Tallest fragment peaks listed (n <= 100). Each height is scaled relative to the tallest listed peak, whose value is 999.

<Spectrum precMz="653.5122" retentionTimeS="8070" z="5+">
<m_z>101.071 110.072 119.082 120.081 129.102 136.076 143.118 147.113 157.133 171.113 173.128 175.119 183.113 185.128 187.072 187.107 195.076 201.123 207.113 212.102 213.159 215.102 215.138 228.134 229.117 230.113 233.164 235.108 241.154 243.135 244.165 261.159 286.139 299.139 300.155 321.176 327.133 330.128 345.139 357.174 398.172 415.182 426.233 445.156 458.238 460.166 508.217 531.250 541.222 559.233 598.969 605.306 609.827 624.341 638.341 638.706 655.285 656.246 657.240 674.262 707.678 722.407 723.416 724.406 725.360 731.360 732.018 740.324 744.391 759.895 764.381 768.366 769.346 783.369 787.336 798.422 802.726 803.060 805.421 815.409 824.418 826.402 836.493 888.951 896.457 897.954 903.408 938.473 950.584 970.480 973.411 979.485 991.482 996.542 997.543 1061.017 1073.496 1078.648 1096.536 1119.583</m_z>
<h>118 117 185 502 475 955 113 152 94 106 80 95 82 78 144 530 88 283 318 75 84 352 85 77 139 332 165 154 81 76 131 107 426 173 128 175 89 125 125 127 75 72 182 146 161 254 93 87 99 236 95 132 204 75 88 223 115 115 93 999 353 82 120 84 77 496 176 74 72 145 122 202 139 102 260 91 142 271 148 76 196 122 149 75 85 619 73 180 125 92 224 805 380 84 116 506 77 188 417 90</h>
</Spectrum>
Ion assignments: {"imm(Q)": 101.071, "imm(H)": 110.072, "imm(F)": 120.081, "y1-18": 129.102, "imm(Y)": 136.076, "int. VA-28": 143.118, "y1": 147.113, "int. IA-28": 157.133, "int. VA": 171.113, "int. SL-28": 173.128, "int. SL-18": 183.113, "int. IA": 185.128, "int. AD": 187.072, "int. DV-28": 187.107, "int. SL": 201.123, "int. AY-28": 207.113, "b2-18": 212.102, "int. DV": 215.102, "int. DI": 229.117, "b2": 230.113, "int. LF-28": 233.164, "int. AY": 235.108, "int. LF": 261.159, "int. ADV": 286.139, "int. DIA": 300.155, "y3": 321.176, "b3-18": 327.133, "int. DDV": 330.128, "b3": 345.139, "int. ADVA": 357.174, "int. AYY": 398.172, "int. DIAD": 415.182, "int. DDVD": 445.156, "y4": 458.238, "b4": 460.166, "b5-18": 541.222, "b5": 559.233, "y15^3": 598.969, "y5": 605.306, "y11^2": 609.827, "b6-18": 656.246, "b6-17": 657.240, "b6": 674.262, "y17^3": 707.678, "y18^3": 731.360, "y13^2": 759.895, "y19^3": 764.381, "y20^3": 802.726, "y20^3 13C": 803.060, "y7": 805.421, "y14-18^2": 815.409, "y14^2": 824.418, "y21^3": 826.402, "y15-18^2": 888.951, "y15^2": 897.954, "y16-18^2": 970.480, "b9": 973.411, "y16^2": 979.485, "y9": 991.482, "y17^2": 1061.017, "y18^2": 1096.536, "y10": 1119.583}
Best match: TQDDVDIADVAYYFEK[Carbamidomethyl]DVKGESLFHSSK [0.60] or TQDDVDIADVAYYFEKD[Carbamidomethyl]VKGESLFHSSK [0.05]
Precursor neutral mass: 3262.525 Da

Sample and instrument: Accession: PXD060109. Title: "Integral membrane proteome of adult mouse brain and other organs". Sample from Mus musculus. Sample details: genotype: wild type; material: intestine; extract: integral membrane fraction (carbonate-extracted); time: adult. Cleaved with trypsin.